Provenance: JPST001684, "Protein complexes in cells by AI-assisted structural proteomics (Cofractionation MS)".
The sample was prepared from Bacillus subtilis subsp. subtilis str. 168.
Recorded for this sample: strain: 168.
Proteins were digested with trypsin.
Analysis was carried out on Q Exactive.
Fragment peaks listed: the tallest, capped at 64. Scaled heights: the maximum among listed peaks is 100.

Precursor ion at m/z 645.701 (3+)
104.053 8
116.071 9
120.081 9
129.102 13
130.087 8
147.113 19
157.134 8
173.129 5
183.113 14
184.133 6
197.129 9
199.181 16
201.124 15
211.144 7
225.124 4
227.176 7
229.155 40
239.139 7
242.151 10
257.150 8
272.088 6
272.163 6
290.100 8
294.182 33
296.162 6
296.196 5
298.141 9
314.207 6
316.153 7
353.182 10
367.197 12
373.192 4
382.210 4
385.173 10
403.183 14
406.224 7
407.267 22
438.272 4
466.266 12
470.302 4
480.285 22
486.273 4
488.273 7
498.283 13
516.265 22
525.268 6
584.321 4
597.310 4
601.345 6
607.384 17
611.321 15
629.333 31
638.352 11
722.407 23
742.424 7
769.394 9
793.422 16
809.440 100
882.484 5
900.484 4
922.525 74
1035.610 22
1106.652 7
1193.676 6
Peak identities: 147.11 is y1+ +K, 294.18 is y2+ +F, 407.27 is y3+ +L, 607.38 is y5+ +SL, 722.41 is y6+ +D, 809.44 is y7+ +S, 922.53 is y8+ +I, 1035.61 is y9+ +I, 1106.65 is y10+ +A, 1193.68 is y11+ +S, 257.15 is b2+ +E(me)I, 629.33 is b6+, 742.42 is b7+ +L, 900.48 is b9+ +SA, 129.10 is y1-H2O+, 130.09 is y1-NH3+, 239.14 is b2-H2O+, 367.20 is b4-H2O+, 480.29 is b5-H2O+, 611.32 is b6-H2O+, 882.48 is b9-H2O+, 116.07 is a1+, 229.16 is a2+, 173.13 is int LS-CO, 183.11 is int LS-H2O, 199.18 is int II-CO, 201.12 is int LS, 227.18 is int II, 242.15 is int IAG, 272.09 is int SDS-H2O, 272.16 is int LSA, 290.10 is int SDS, 296.20 is int IIS-H2O, 298.14 is int ISD-H2O, 314.21 is int IIS, 316.15 is int ISD, 373.19 is int AGLM, 403.18 is int ISDS, 104.05 is imm(M), 120.08 is imm(F)
Candidate peptides:
* E(me)IAGLMLSAIISDSLLFK, 0.85
* other, 0.15
Elemental formula: C89H151N19O26S
Bonds covered: 12 of 17
Protein's organism: Bacillus subtilis
Precursor neutral mass: 1934.081 Da
Order not fixed by the main ion series: E1-I2, A3-M6, S14-L15